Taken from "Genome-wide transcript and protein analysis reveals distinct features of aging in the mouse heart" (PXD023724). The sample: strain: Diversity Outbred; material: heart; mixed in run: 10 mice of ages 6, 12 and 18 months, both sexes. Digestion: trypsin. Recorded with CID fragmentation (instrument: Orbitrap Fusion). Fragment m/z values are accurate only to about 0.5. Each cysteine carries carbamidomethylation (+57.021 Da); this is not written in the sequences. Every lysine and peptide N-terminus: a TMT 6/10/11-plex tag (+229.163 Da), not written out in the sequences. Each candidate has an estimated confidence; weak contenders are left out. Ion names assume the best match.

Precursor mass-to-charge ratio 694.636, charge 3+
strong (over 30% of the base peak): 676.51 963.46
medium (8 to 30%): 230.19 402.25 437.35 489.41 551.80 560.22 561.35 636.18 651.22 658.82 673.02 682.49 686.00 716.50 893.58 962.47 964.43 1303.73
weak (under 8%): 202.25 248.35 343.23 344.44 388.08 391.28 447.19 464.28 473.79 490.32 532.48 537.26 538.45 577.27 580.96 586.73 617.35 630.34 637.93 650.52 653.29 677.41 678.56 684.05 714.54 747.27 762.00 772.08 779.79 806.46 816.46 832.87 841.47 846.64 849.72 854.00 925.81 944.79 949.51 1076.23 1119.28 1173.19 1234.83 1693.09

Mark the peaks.
y4 537.26
y5 651.22
y7 893.58
y7^2 447.19
y10^2 617.35
y13^2 762.00
b7 963.46
b10 1303.73
b11^2 716.50
b3 or y9^2 560.22
b7 isotope 964.43

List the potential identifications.
ENSDSSNPENQNM[Oxidation]NTR, probability 99%

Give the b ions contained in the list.
b7, b10 and b11.

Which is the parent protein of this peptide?
Protein phosphatase 1 regulatory subunit 3A (Ppp1r3a, Q99MR9), residues 612 to 627.

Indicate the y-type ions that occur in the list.
y4, y5, y7, y10 and y13.